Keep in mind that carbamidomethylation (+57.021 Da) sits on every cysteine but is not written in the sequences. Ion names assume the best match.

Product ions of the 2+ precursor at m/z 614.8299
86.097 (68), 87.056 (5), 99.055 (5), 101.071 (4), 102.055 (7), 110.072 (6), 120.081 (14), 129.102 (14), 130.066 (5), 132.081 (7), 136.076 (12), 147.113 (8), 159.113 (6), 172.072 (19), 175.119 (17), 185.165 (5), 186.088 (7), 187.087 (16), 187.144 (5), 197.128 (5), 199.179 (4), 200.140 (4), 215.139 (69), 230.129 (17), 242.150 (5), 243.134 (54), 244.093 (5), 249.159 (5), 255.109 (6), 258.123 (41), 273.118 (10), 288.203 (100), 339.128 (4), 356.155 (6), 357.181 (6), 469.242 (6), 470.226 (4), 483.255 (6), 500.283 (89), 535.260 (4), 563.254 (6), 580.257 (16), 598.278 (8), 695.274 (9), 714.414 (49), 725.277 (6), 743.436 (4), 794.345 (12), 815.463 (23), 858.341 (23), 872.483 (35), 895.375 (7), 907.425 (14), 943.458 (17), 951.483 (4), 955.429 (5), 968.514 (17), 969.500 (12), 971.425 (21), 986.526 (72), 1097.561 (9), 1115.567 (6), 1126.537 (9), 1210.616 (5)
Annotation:
175.119,y1 +R
288.203,y2 +L
500.283,y4 +PD
714.414,y6 +TI
815.463,y7 +T
872.483,y8 +G
986.526,y9 +N
1115.567,y10 +E
243.134,b2 +LE
357.181,b3 +N
483.255,y4-17
968.514,y9-18
969.500,y9-17
1097.561,y10-18
598.278,b6-18
215.139,a2
172.072,internal-NG
244.093,internal-EN
255.109,internal-NGT-18
273.118,internal-NGT
86.097,L/I immonium
87.056,N immonium
102.055,E immonium
Peptide candidates: {"LENGTTIPDLR": "99%"}
Precursor error: -0.5 ppm; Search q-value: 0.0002; Neutral mass: 1227.645 Da; Order not shown by the fragments: T6-I7, P8-D9

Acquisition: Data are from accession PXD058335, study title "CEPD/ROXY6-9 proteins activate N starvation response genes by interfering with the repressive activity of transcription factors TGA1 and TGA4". Taxon: Arabidopsis thaliana. Sample details: strain: Col-0; material: root; treatment: biotin 150 µM, 1 h; extract: streptavidin pull-down of biotinylated proteins. Peptides were produced with trypsin as the protease. Spectra were acquired on Q Exactive HF. These are deconvoluted peaks, so an ion of higher charge, the precursor included, can appear at its 1+ m/z.